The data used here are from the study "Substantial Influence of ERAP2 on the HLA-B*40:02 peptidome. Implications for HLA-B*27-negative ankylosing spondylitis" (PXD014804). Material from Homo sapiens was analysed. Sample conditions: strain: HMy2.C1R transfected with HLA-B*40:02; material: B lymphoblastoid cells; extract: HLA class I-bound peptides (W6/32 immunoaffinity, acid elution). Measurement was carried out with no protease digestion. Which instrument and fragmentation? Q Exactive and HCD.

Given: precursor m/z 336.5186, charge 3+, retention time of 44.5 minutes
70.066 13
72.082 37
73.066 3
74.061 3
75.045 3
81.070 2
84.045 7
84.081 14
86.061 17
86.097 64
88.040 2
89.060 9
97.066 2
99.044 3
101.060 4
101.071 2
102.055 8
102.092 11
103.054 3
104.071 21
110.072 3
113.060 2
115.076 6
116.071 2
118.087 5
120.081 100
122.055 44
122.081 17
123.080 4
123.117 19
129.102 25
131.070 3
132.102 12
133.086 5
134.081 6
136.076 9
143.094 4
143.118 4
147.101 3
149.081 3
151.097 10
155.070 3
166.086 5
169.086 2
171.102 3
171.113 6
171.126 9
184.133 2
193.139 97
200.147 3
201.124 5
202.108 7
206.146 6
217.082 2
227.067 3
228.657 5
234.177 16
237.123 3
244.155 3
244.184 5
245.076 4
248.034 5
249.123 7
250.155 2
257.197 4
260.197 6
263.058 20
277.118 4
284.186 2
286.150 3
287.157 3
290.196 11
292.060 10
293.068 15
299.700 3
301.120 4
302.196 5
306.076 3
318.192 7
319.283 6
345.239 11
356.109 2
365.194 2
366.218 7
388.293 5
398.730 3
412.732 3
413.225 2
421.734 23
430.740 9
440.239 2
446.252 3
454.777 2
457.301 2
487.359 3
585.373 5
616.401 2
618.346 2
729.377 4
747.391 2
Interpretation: FEDEVKKL [secure, 99%]
Theoretical neutral mass: 1006.5335 Da
Explained intensity: 35%
Cleavages seen: 7 of 7
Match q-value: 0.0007
Source protein: eIF5-mimic protein 2 (BZW1, Q7L1Q6)
Location: 128-135
Organism: Homo sapiens
Explained peaks: 120.081 (Imm-F) | 86.097 (Imm-L/I) | 72.082 (Imm-V) | 421.734 (y7-18^2) | 84.081 (Imm-K-17) | 132.102 (y1) | 430.740 (y7^2) | 102.055 (Imm-E) | 84.045 (Imm-E-18) | 249.123 (a2) | 366.218 (y6^2) | 260.197 (y2) | 388.293 (y3) | 244.184 (y4^2) | 277.118 (b2) | 487.359 (y4) | 299.700 (y5-18^2) | 88.040 (Imm-D) | 616.401 (y5)